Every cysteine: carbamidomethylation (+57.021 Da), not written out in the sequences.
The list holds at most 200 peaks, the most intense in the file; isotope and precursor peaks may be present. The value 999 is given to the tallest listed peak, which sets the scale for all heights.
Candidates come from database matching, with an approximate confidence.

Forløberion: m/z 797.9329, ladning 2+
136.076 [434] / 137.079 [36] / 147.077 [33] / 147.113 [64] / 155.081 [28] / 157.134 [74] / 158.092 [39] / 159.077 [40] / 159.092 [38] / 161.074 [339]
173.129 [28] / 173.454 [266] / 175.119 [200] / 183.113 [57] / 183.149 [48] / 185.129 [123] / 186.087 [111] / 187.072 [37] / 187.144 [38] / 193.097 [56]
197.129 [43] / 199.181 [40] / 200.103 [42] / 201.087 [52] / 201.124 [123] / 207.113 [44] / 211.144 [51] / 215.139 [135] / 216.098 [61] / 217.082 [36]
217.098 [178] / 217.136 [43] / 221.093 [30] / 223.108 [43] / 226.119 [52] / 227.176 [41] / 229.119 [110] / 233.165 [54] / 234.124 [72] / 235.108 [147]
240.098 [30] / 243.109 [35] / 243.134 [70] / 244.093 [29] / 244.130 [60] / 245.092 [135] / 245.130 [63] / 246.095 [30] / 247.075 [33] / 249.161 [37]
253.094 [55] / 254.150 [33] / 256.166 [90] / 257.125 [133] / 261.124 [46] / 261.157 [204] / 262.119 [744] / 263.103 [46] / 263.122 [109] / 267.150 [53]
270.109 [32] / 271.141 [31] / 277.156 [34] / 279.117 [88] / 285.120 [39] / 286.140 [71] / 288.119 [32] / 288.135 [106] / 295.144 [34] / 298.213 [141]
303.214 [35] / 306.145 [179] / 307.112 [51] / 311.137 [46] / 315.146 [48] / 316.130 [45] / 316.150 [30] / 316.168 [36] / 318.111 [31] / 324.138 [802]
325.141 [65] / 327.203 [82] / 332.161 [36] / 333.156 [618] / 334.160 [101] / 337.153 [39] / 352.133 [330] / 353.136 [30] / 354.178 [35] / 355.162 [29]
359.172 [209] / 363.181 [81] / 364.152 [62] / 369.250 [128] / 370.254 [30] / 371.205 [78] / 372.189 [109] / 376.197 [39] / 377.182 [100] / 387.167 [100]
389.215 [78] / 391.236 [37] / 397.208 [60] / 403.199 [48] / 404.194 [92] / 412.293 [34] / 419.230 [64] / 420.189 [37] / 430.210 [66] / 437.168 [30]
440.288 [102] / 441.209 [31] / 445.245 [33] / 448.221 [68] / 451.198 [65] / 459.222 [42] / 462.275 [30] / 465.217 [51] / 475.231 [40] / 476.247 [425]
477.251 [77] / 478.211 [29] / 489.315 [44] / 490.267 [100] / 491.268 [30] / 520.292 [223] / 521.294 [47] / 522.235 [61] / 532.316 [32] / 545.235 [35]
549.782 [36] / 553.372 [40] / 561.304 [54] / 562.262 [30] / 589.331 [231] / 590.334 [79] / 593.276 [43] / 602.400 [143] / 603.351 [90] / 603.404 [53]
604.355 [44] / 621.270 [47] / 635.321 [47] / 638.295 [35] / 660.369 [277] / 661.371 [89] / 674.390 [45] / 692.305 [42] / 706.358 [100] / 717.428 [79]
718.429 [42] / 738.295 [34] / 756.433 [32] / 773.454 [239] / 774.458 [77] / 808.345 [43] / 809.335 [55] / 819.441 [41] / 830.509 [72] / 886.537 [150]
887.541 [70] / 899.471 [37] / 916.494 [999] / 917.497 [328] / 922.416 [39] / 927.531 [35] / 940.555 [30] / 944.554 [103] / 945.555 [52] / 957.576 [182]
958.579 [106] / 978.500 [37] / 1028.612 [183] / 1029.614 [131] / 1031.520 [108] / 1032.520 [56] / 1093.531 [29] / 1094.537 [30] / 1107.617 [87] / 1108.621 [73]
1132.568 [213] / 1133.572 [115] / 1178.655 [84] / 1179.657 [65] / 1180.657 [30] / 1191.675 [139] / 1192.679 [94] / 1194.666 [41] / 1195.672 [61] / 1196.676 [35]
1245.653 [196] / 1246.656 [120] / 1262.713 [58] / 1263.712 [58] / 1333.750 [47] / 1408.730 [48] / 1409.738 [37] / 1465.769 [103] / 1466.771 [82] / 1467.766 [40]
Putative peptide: FNAAYAAILALSQNK
Confidence in the match: very strong, 99%
Not ruled out: -
Chemical formula: C73H115N19O21 | Matched intensity: 38% | Taxon: Fusobacterium nucleatum | Neutral mass: 1593.851 Da | Order not fixed by the main ion series: F1-N2
Identified fragments: 136.076 (imm Y), 137.079 (imm Y M+1), 147.113 (y1), 234.124 (a2), 244.130 (y2-NH3), 245.092 (b2-NH3), 246.095 (b2-NH3 M+1), 256.166 (int(AAI)), 257.125 (int(NAA)), 261.157 (y2), 262.119 (b2), 263.122 (b2 M+1), 298.213 (int(AIL)), 306.145 (int(AAY)), 315.146 (b3-H2O), 316.130 (b3-NH3), 333.156 (b3), 334.160 (b3 M+1), 369.250 (int(AAIL)), 370.254 (int(AAIL) M+1), 371.205 (y3-H2O), 372.189 (y3-NH3), 376.197 (a4), 377.182 (int(AAYA)), 387.167 (b4-NH3), 389.215 (y3), 404.194 (b4), 419.230 (int(YAAI)), 420.189 (int(NAAY)), 459.222 (y4-NH3), 476.247 (y4), 477.251 (y4 M+1), 589.331 (y5), 590.334 (y5 M+1), 621.270 (b6-NH3), 638.295 (b6), 660.369 (y6), 661.371 (y6 M+1), 692.305 (b7-NH3), 756.433 (y7-NH3), 773.454 (y7), 774.458 (y7 M+1), 886.537 (y8), 887.541 (y8 M+1), 940.555 (y9-NH3), 957.576 (y9), 958.579 (y9 M+1), 1028.612 (y10), 1029.614 (y10 M+1), 1191.675 (y11), 1192.679 (y11 M+1), 1262.713 (y12), 1263.712 (y12 M+1), 1333.750 (y13)

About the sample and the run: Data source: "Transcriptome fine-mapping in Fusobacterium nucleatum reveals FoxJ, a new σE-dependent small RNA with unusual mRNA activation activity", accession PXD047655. The origin of the sample is Fusobacterium nucleatum subsp. nucleatum ATCC 23726. The sample: strain: ATCC 23726; material: cells; genome: NZ_CP028109.1. The sample was digested using trypsin. For these measurements the instrument was Orbitrap Fusion and fragmentation was done by HCD.